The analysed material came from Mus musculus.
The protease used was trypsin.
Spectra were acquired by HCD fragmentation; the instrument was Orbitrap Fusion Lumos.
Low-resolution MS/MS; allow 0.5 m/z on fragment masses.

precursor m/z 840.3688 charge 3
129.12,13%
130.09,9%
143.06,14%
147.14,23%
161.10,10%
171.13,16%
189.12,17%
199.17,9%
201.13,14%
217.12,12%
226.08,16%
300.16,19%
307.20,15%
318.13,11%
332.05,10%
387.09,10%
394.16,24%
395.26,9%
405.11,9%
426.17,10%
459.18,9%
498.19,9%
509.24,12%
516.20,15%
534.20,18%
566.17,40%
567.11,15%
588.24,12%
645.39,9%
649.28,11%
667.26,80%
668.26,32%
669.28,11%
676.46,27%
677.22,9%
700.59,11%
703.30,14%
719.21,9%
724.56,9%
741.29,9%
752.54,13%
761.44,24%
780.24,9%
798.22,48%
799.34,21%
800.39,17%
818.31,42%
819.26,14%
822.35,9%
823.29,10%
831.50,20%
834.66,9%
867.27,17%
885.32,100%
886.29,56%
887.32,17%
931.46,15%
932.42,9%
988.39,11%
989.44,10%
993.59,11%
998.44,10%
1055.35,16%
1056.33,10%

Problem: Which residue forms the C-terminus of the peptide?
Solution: Lysine (K).

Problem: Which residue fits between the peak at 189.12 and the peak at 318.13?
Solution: Subtraction gives 129.01, which matches the residue mass of glutamate (E) (129.04).

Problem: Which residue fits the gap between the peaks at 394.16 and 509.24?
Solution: Here the gap is 115.08, a match for aspartate (D) with its residue mass of 115.03.

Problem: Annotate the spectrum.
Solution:
mz,ion
147.14,y1 +K
307.20,y2 +C[Carbamidomethyl]
394.16,y3 +S
509.24,y4 +D
566.17,y5 +G
667.26,y6 +T
798.22,y7 +M
885.32,y8 +S
998.44,y9 +L
1055.35,y10 +G
993.59,y18++
189.12,b2 +TS
318.13,b3 +E
405.11,b4 +S
534.20,b5 +E
676.46,b12++
761.44,b14++ +LG
818.31,b15++ +L
129.12,y1-H2O
649.28,y6-H2O
780.24,y7-H2O
387.09,b4-H2O
516.20,b5-H2O
161.10,a2
741.29,b7-H2O or y14-H2O++
834.66,p-H2O+++
395.26,y3 13C
567.11,y5 13C
668.26,y6 13C
799.34,y7 13C
886.29,y8 13C
1056.33,y10 13C

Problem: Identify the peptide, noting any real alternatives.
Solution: TSESEPKNFTDDLGLSMTGDSC[Carbamidomethyl]K, 99%

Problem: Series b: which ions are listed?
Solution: b2, b3, b4, b5, b12, b14 and b15.

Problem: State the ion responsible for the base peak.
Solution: The peak at m/z 885.32 is assigned to y8, which represents the last 8 residues (SMTGDSCK), charge 1+.

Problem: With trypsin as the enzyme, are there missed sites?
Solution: Missed cleavages: 1; C-terminal to K7.